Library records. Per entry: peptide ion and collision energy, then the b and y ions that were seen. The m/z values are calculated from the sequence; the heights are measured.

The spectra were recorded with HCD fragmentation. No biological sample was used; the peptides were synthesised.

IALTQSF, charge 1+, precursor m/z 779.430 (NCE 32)
(166.0863, 41) "y1+"|(185.1284, 100) "b2+"|
(253.1183, 22) "y2+"|(298.2125, 44) "b3+"|
(381.1768, 30) "y3+"|(399.2602, 39) "b4+"|
(527.3188, 14) "b5+"

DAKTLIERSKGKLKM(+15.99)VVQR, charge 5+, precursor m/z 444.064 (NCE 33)
(175.1190, 31) "y1+"|(187.0713, 11) "b2+"|
(201.6266, 4) "y3++"|(251.1608, 11) "y4++"|
(303.1775, 100) "y2+"|(315.1663, 6) "b3+"|
(388.7260, 11) "y6++"|(402.2459, 72) "y3+"|
(416.2140, 17) "b4+"|(443.2613, 10) "b12+++"|
(445.2680, 9) "y7++"|(482.6293, 6) "y12+++"|
(501.3144, 38) "y4+"|(509.3155, 3) "y8++"|
(523.6543, 11) "b14+++"|(525.6435, 40) "y13+++"|
(529.2980, 20) "b5+"|(537.8262, 5) "y9++"|
(563.3382, 53) "y14+++"|(571.8300, 4) "b10++"|
(572.6661, 3) "b15+++"|(601.0328, 18) "y15+++"|
(605.6888, 4) "b16+++"|(634.7154, 31) "y16+++"|
(648.3497, 12) "y5+"|(776.4447, 4) "y6+"

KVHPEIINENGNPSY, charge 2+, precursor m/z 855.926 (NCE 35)
(182.0812, 8) "y1+"|(228.1707, 4) "b2+"|
(269.1132, 36) "y2+"|(365.2296, 33) "b3+"|
(366.1660, 100) "y3+"|(462.2823, 1) "b4+"|
(466.2716, 3) "b8++"|(480.2089, 3) "y4+"|
(530.7929, 3) "b9++"|(587.8144, 2) "b10++"|
(591.3250, 8) "b5+"|(616.3251, 4) "b11++"|
(673.3466, 3) "b12++"|(704.4090, 19) "b6+"|
(817.4930, 15) "b7+"|(931.5359, 9) "b8+"|
(1060.5786, 8) "b9+"|(1174.6215, 6) "b10+"|
(1231.6429, 6) "b11+"|(1345.6859, 20) "b12+"

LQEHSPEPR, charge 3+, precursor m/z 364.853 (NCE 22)
(242.1499, 22) "b2+"|(249.6372, 43) "y4++"|
(254.6293, 13) "b4++"|(272.1717, 35) "y2+"|
(293.1532, 22) "y5++"|(298.1454, 28) "b5++"|
(361.6826, 22) "y6++"|(401.2143, 6) "y3+"|
(411.1931, 6) "b7++"|(426.2039, 80) "y7++"|
(490.2332, 100) "y8++"|(498.2671, 80) "y4+"|
(508.2514, 15) "b4+"|(585.2991, 35) "y5+"|
(595.2834, 9) "b5+"|(722.3580, 7) "y6+"

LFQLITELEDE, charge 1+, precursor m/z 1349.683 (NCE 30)
(148.0604, 1) "y1+"|(261.1598, 10) "b2+"|
(263.0874, 2) "y2+"|(389.2183, 100) "b3+"|
(502.3024, 55) "b4+"|(505.2140, 3) "y4+"|
(615.3865, 10) "b5+"|(716.4341, 5) "b6+"|
(845.4767, 11) "b7+"|(958.5608, 2) "b8+"

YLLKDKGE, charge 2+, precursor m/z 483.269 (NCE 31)
(148.0604, 7) "y1+"|(205.0819, 7) "y2+"|
(277.1547, 39) "b2+"|(288.6530, 3) "y5++"|
(333.1768, 16) "y3+"|(345.1951, 14) "y6++"|
(390.2387, 2) "b3+"|(401.7371, 25) "y7++"|
(409.7422, 1) "b7++"|(448.2038, 32) "y4+"|
(576.2988, 55) "y5+"|(633.3607, 4) "b5+"|
(689.3828, 100) "y6+"|(761.4556, 2) "b6+"|
(802.4669, 22) "y7+"|(818.4771, 1) "b7+"

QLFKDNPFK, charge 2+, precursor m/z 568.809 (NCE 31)
(147.1128, 38) "y1+"|(242.1499, 20) "b2+"|
(294.1812, 13) "y2+"|(374.7030, 8) "y6++"|
(389.2183, 7) "b3+"|(391.2340, 29) "y3+"|
(448.2372, 18) "y7++"|(495.7558, 5) "b8++"|
(504.7793, 11) "y8++"|(505.2769, 39) "y4+"|
(620.3038, 35) "y5+"|(632.3402, 5) "b5+"|
(746.3832, 10) "b6+"|(748.3988, 40) "y6+"|
(843.4359, 2) "b7+"|(895.4672, 100) "y7+"|
(990.5043, 7) "b8+"|(1008.5513, 11) "y8+"

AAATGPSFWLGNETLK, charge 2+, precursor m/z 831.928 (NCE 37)
(143.0815, 90) "b2+"|(147.1128, 23) "y1+"|
(214.1186, 46) "b3+"|(260.1969, 20) "y2+"|
(315.1663, 12) "b4+"|(361.2445, 30) "y3+"|
(372.1878, 7) "b5+"|(469.2405, 3) "b6+"|
(490.2871, 9) "y4+"|(604.3301, 18) "y5+"|
(646.3377, 5) "y11++"|(661.3515, 100) "y6+"|
(703.3409, 1) "b8+"|(774.4356, 67) "y7+"|
(796.4094, 2) "y15++"|(960.5149, 50) "y8+"|
(1107.5834, 18) "y9+"|(1194.6154, 14) "y10+"|
(1291.6681, 17) "y11+"|(1348.6896, 13) "y12+"|
(1449.7373, 3) "y13+"

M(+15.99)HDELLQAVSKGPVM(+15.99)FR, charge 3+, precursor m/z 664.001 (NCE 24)
(175.1190, 7) "y1+"|(285.1016, 33) "b2+"|
(361.6863, 7) "y6++"|(400.1285, 13) "b3+"|
(425.7338, 7) "y7++"|(442.2025, 20) "b7++"|
(469.2498, 33) "y8++"|(477.7211, 33) "b8++"|
(518.7841, 7) "y9++"|(527.2553, 13) "b9++"|
(529.1711, 7) "b4+"|(554.3026, 13) "y10++"|
(570.7713, 13) "b10++"|(618.3319, 13) "y11++"|
(642.2552, 13) "b5+"|(665.3439, 40) "y5+"|
(674.8739, 7) "y12++"|(722.3654, 100) "y6+"|
(731.4160, 13) "y13++"|(755.3392, 13) "b6+"|
(795.9373, 20) "y14++"|(853.4507, 73) "y15++"|
(883.3978, 13) "b7+"|(921.9802, 13) "y16++"|
(937.4924, 33) "y8+"|(954.4349, 27) "b8+"|
(1036.5608, 7) "y9+"|(1053.5034, 27) "b9+"|
(1140.5354, 13) "b10+"

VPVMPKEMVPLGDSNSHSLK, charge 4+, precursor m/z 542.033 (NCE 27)
(147.1128, 3) "y1+"|(197.1284, 15) "b2+"|
(260.1969, 2) "y2+"|(296.1969, 3) "b3+"|
(347.2289, 3) "y3+"|(385.5315, 38) "y11+++"|
(386.7010, 6) "y7++"|(418.5543, 2) "y12+++"|
(427.2374, 4) "b4+"|(444.2145, 2) "y8++"|
(456.7377, 16) "b8++"|(472.7253, 10) "y9++"|
(484.2878, 3) "y4+"|(506.2719, 8) "b9++"|
(529.2673, 10) "y10++"|(554.7983, 2) "b10++"|
(571.3198, 3) "y5+"|(577.7936, 100) "y11++"|
(580.2979, 10) "y16+++"|(623.9781, 12) "y17+++"|
(627.3279, 6) "y12++"|(657.0009, 13) "y18+++"|
(685.3628, 2) "y6+"|(689.3518, 29) "y19+++"|
(697.3646, 3) "b13++"|(757.3694, 2) "y14++"|
(772.3948, 5) "y7+"|(781.4277, 2) "b7+"|
(869.9432, 10) "y16++"|(887.4218, 3) "y8+"|
(912.4681, 15) "b8+"|(935.4635, 3) "y17++"|
(944.4432, 20) "y9+"|(1011.5366, 9) "b9+"|
(1057.5272, 4) "y10+"|(1154.5801, 6) "y11+"